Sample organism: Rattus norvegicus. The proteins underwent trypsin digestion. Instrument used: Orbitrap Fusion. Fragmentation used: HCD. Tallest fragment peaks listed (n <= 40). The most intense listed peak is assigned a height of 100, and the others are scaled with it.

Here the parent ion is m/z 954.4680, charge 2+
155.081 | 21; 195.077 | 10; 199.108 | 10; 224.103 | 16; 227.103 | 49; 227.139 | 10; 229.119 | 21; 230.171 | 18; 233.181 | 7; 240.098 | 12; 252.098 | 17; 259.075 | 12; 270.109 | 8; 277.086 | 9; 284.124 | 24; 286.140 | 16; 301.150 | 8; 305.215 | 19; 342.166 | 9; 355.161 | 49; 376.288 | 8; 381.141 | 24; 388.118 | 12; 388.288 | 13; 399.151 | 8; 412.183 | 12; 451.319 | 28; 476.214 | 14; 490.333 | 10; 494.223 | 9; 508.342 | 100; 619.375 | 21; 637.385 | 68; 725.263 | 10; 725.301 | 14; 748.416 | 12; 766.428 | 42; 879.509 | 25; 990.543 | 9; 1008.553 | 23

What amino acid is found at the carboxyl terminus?
Lysine [K].

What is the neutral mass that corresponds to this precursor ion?
Neutral mass: 1906.921 Da; formula: (m/z − 1.00728) × 2.

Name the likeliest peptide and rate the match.
(ac)-ALDGPEQM(ox)ELEEGK(tmtpro)
Estimated confidence: confident
Also possible: -

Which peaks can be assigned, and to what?
508.342 = y2 | 637.385 = y3 | 355.161 = int PEQ | 227.103 = int PE | 766.428 = y4 | 451.319 = y1 | 879.509 = y5 | 284.124 = int GPE | 1008.553 = y6 | 619.375 = y3-H2O | 229.119 = int LD | 155.081 = int GP | 305.215 = tag ion | 286.140 = int LDG | 259.075 = int M(ox)E-H2O | 412.183 = int GPEQ | 748.416 = y4-H2O | 227.139 = b2 | 199.108 = int PE-CO | 490.333 = y2-H2O | 277.086 = int M(ox)E | 342.166 = b3 | 990.543 = y6-H2O | 399.151 = int DGPE | 270.109 = int DGP

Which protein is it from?
26S proteasome regulatory subunit 8 (Psmc5, P62198), residues 2 to 15 (other genes whose proteins hold it: 1).

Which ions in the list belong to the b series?
b2 and b3.